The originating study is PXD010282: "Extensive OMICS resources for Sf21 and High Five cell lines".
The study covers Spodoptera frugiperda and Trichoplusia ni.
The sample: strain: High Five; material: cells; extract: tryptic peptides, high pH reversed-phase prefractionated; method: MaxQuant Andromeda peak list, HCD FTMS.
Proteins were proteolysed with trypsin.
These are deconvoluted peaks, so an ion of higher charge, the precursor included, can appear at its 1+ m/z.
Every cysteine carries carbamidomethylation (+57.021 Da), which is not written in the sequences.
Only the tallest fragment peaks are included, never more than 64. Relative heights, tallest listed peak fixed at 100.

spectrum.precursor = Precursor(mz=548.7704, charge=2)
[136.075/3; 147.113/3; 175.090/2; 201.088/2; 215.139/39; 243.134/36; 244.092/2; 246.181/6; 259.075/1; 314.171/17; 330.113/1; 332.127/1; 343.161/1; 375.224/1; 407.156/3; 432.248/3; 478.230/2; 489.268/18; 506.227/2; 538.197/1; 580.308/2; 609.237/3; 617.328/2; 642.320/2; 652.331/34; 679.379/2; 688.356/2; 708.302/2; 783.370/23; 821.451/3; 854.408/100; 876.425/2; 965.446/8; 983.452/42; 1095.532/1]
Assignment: IEAMYGGEVK, 99%
Modifications: none | Calculated mass: 1095.5270 Da | Intensity explained: 92% | Backbone bonds with an ion: 9 of 9 | Protein: ribose-5-phosphate isomerase (LOC113508342, A0A7E5X385) | Position in protein: 183-192 | Neutral mass: 1095.526 Da | Stretches of unproven order: none
Identified fragments: 136.075 imm Y | 147.113 y1 | 201.088 internal EA | 215.139 a2 | 243.134 b2 | 244.092 internal GGE | 246.181 y2 | 314.171 b3 | 332.127 internal EAM | 343.161 internal GGEV | 375.224 y3 | 407.156 internal YGGE | 432.248 y4 | 489.268 y5 | 652.331 y6 | 783.370 y7 | 854.408 y8 | 965.446 y9-18 | 983.452 y9